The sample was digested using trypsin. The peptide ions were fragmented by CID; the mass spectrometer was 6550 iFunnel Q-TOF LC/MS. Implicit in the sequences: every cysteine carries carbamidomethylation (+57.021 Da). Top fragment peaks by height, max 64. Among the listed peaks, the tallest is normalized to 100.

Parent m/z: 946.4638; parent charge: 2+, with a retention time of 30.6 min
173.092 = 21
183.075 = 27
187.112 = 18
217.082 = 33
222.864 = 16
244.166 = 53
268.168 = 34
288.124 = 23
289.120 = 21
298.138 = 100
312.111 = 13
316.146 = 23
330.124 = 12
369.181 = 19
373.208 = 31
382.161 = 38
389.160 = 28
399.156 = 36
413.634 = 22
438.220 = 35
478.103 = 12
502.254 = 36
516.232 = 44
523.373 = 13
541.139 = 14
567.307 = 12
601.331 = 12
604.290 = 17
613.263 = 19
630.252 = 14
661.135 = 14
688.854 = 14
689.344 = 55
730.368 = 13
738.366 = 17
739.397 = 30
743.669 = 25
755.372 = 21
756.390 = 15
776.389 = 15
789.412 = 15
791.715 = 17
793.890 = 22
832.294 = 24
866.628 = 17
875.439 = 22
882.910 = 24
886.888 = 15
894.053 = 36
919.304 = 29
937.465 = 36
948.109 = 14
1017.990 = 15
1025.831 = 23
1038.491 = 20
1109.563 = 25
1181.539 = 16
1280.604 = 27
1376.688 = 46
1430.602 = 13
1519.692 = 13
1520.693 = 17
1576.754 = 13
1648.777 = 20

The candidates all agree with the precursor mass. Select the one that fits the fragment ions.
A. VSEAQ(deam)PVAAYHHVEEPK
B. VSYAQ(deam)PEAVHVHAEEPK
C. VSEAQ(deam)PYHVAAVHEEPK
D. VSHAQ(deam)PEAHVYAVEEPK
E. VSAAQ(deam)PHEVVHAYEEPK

A
How many b and y ions does each candidate match? 14 for A, 5 for B, 11 for C, 6 for D and 5 for E.

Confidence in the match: confident, 98%
Marked peaks: 244.166 (y2) | 298.138 (b3-H2O) | 316.146 (b3) | 369.181 (b4-H2O) | 373.208 (y3) | 502.254 (y4) | 516.232 (b5) | 601.331 (y5) | 688.854 (y12^2) | 738.366 (y6) | 875.439 (y7) | 937.465 (parent-H2O^2) | 1038.491 (y8) | 1376.688 (y12) | 1519.692 (b14) | 1520.693 (b14 13C) | 1576.754 (y14) | 1648.777 (b15)